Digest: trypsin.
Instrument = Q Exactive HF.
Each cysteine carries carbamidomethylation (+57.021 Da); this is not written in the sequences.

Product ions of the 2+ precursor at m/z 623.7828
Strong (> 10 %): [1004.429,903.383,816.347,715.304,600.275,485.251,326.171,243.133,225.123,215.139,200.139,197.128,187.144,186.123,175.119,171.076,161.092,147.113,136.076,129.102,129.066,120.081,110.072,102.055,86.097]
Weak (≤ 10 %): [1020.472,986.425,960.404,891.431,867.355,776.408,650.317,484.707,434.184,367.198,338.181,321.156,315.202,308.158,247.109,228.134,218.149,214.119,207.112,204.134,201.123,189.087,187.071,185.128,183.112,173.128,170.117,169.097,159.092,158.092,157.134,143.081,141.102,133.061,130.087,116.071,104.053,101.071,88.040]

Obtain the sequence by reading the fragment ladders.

The neutral mass calculated from the precursor m/z 623.7828 and charge 2+ is 1245.551 Da.

Reading from the C-terminal end, the y series starts at water plus a proton (19.018):
y1 175.119: +156.101 = R
y2 338.181: +163.062 = Y
y3 485.251: +147.070 = F
y4 600.275: +115.024 = D
y5 715.304: +115.029 = D
y6 816.347: +101.043 = T
y7 903.383: +87.036 = S
y8 1004.429: +101.046 = T
Last y -> MH+ (whole peptide): 242.13 = a gap that fits E + L/I, or K + N (order open)

That gives <242.13>TSTDDFYR; these steps do not settle the rest.

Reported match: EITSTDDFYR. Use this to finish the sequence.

EI weighs 242.127, for the gap of 242.13.
Total: 1245.551 Da calculated, 1245.551 Da from the precursor.

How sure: secure, 99%
Annotated peaks: 86.097 [imm(L/I)] | 88.040 [imm(D)] | 102.055 [a1] | 120.081 [imm(F)] | 136.076 [imm(Y)] | 158.092 [y1-NH3] | 161.092 [internal TS-CO] | 171.076 [internal TS-H2O] | 175.119 [y1] | 189.087 [internal TS] | 215.139 [a2] | 225.123 [b2-H2O] | 243.133 [b2] | 321.156 [y2-NH3] | 326.171 [b3-H2O] | 338.181 [y2] | 485.251 [y3] | 600.275 [y4] | 715.304 [y5] | 816.347 [y6] | 903.383 [y7] | 986.425 [y8-H2O] | 1004.429 [y8]